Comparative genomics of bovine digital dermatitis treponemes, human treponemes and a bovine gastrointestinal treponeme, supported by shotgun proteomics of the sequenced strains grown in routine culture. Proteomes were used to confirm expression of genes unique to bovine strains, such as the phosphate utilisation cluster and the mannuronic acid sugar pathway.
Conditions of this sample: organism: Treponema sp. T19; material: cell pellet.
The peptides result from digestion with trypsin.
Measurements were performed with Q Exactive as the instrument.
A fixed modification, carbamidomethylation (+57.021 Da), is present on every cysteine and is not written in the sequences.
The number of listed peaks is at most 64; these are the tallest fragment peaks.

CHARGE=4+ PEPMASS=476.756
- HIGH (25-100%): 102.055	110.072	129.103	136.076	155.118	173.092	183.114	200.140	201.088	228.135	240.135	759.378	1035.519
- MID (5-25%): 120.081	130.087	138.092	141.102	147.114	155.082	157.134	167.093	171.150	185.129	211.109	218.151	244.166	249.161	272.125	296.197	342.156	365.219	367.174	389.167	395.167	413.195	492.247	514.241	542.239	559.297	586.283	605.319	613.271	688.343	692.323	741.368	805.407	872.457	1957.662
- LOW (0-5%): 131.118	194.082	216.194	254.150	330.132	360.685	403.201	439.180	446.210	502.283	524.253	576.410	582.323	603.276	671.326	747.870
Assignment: LNIAEAEKYIAEGHFAK
Conf.: confident
Alternative assignments: none found
Chemical formula: C87H134N22O26; Calculated mass: 1902.9840 Da; Cleavages seen: 11 of 16
Fragment annotation:
147.114,y1
218.151,y2
365.219,y3
183.114,y3++
502.283,y4
559.297,y5
688.343,y6
759.378,y7
872.457,y8
1035.519,y9
582.323,y10++
228.135,b2
741.368,b7
129.103,y1-H2O
130.087,y1-NH3
671.326,y6-NH3
211.109,b2-NH3
200.140,a2
157.134,int IA-CO
173.092,int AE-CO
185.129,int IA
201.088,int AE
272.125,int AEA
330.132,int EAE
342.156,int GHF
395.167,int AEGH
413.195,int GHFA
492.247,int AEKY
102.055,Imm-E
110.072,Imm-H
120.081,Imm-F
136.076,Imm-Y